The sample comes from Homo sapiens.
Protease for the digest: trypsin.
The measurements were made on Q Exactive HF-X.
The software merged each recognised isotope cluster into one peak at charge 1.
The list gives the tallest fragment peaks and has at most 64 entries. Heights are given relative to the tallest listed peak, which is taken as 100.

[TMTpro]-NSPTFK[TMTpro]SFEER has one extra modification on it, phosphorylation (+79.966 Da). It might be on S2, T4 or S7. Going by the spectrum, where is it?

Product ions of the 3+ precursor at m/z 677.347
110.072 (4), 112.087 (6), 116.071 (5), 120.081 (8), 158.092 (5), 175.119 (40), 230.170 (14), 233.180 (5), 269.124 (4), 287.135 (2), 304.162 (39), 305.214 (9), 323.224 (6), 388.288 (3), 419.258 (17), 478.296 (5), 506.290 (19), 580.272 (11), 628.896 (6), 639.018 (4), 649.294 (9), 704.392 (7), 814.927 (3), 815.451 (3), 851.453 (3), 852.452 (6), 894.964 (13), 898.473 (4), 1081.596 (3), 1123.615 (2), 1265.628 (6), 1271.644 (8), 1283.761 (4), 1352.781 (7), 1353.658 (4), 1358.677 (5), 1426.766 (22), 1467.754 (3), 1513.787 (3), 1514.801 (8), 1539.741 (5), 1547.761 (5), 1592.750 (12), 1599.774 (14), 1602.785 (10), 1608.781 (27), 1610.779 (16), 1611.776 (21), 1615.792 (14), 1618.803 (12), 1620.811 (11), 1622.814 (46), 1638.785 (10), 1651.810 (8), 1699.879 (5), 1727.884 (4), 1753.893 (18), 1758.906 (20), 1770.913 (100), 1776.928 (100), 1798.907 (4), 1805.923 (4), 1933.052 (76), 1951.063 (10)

The modification must be on S7, not on T4, to fit b4 at 704.392, b5 at 851.453 and b6 at 1283.761. b2 at 506.290, b4 at 704.392 and b6 at 1283.761: consistent with S7, not with S2. S7 is the site: [TMTpro]-NSPTFK[TMTpro]S[Phospho]FEER.

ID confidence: 99%
Assigned peaks:
m/z 112.087: R-17 immonium
m/z 120.081: F immonium
m/z 158.092: y1-17
m/z 175.119: y1
m/z 287.135: y2-17
m/z 304.162: y2
m/z 305.214: tag ion
m/z 419.258: b1
m/z 478.296: a2
m/z 506.290: b2
m/z 580.272: y4
m/z 649.294: y5-98
m/z 704.392: b4
m/z 851.453: b5
m/z 1081.596: y6-98
m/z 1283.761: b6
m/z 1352.781: b7-98
m/z 1426.766: y9-98
m/z 1513.787: y10-98
m/z 1611.776: y10